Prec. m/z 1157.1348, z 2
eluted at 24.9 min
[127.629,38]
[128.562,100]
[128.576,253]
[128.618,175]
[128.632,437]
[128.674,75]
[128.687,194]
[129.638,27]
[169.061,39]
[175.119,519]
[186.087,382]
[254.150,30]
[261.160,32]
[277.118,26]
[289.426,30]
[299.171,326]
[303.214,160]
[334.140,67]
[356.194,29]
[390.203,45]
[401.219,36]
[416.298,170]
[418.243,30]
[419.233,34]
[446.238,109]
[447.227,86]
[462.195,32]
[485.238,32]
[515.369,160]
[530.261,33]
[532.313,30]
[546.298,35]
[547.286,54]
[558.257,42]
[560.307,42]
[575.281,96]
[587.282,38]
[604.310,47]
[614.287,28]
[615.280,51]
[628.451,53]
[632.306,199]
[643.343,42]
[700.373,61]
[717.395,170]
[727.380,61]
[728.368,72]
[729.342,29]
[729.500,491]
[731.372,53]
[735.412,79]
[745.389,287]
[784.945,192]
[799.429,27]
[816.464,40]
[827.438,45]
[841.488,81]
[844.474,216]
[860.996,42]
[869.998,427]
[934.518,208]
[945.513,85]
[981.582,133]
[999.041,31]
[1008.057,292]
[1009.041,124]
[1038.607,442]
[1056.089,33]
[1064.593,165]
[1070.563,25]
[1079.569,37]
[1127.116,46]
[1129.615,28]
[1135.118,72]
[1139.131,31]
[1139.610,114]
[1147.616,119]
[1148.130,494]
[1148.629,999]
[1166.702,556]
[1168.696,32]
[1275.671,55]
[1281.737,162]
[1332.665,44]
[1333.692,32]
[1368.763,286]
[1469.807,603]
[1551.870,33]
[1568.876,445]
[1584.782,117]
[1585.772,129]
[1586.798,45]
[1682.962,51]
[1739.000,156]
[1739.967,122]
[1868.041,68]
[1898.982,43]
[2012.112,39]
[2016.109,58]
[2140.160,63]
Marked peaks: 1148.629 = p-17^2 | 1469.807 = y13 | 1166.702 = y10 | 175.119 = y1 | 1148.130 = p-18^2 | 729.500 = y6 | 1568.876 = y14 | 1038.607 = y9 | 869.998 = y16^2 | 186.087 = b2 | 299.171 = b3 | 1008.057 = y18^2 | 745.389 = b7 | 1368.763 = y12 | 934.518 = y17^2 | 632.306 = b6 | 784.945 = y14^2 | 717.395 = a7 | 416.298 = y3 | 1064.593 = y19^2 | 1281.737 = y11 | 303.214 = y2 | 515.369 = y4 | 1739.000 = y16 | 981.582 = y8 | 1585.772 = b15 13C | 1584.782 = b15 | 446.238 = b4 | 575.281 = b5 | 447.227 = int IFEG | 945.513 = b9 | 841.488 = y15^2 | 735.412 = y13^2 | 728.368 = b7-17 | 1868.041 = y17 | 334.140 = int FEG | 727.380 = b7-18 | 1275.671 = b12 | 547.286 = a5 | 628.451 = y5 | 615.280 = b6-17 | 604.310 = a6 | 390.203 = int IFE | 827.438 = b8-17 | 1332.665 = b13 | 558.257 = b5-17 | 860.996 = y16-18^2 | 169.061 = b2-17 | 1551.870 = y14-17 | 1056.089 = y19-17^2 | 261.160 = int IF | 999.041 = y18-18^2 | 418.243 = a4 | 614.287 = b6-18 | 277.118 = int FE
Proposed sequence: GQIFEGIVTSDKGHDTIVIKR
Probability: 99%
Elemental formula: C102H169N29O32 | Explained intensity: 76% | Bonds covered: 18 of 20 | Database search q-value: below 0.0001 | Protein match: Small ribosomal subunit protein uS17 (rps17, Q6LXE4) | Precursor neutral mass: 2312.255 Da | Residues the ladder does not order: G1-Q2, H14-D15

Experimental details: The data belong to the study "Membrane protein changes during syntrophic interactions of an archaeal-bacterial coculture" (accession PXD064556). Species in the dataset: Nitratidesulfovibrio vulgaris str. Hildenborough and Methanococcus maripaludis S2. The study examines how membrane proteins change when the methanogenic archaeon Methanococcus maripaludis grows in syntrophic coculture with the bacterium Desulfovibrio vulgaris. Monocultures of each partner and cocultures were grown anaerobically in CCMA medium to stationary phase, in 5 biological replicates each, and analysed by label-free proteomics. Conditions of this sample: treatment: monoculture; material: whole cells; medium: CCMA medium, anaerobic, 37 °C; time: stationary phase. Enzyme: trypsin. Instrument: Orbitrap Exploris 480 (fragmentation by HCD).